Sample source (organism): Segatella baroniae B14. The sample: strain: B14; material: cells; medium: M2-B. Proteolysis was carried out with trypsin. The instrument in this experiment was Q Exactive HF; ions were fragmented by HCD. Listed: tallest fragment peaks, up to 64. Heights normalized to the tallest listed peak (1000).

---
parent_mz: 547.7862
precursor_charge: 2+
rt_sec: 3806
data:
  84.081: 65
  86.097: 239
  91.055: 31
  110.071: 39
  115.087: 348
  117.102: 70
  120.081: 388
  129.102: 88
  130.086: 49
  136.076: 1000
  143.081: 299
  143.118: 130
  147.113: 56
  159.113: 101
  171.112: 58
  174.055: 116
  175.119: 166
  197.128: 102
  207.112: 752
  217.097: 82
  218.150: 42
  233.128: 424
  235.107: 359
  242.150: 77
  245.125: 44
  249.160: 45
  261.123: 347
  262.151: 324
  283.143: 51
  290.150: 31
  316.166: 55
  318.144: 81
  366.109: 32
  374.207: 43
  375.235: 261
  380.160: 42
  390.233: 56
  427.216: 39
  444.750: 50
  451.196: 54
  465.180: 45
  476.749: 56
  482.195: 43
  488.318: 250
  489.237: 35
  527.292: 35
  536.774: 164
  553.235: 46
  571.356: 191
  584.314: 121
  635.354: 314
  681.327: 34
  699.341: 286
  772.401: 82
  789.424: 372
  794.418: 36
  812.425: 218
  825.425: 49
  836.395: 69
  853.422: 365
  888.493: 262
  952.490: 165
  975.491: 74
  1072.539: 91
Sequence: AAVW[Dioxidation]M[Oxidation]LLSR, very likely
Modifications: dioxidation on W4 and oxidation on M5
Elemental formula: C48H79N13O14S
Precursor mass error: -1.1 ppm
Intensity explained: 40%
Cleavages seen: 7 of 8
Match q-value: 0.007
Protein match: Outer membrane protein (PBR_0331, D8DXY2)
Position in protein: 217-225
Neutral mass: 1093.558 Da
Peak annotations:
175.119 → y_1
262.151 → y_2
375.235 → y_3
488.318 → y_4
635.354 → y_5
853.422 → y_6
427.216 → y_6++
952.490 → y_7
476.749 → y_7++
143.081 → b_2
242.150 → b_3
245.125 → y_2-NH3
571.356 → y_5-CH4SO
789.424 → y_6-CH4SO
836.395 → y_6-NH3
888.493 → y_7-CH4SO
444.750 → y_7-CH4SO++
115.087 → a_2
374.207 → int M[Oxidation]LL
465.180 → int VW[Dioxidation]M[Oxidation]
86.097 → imm(L/I)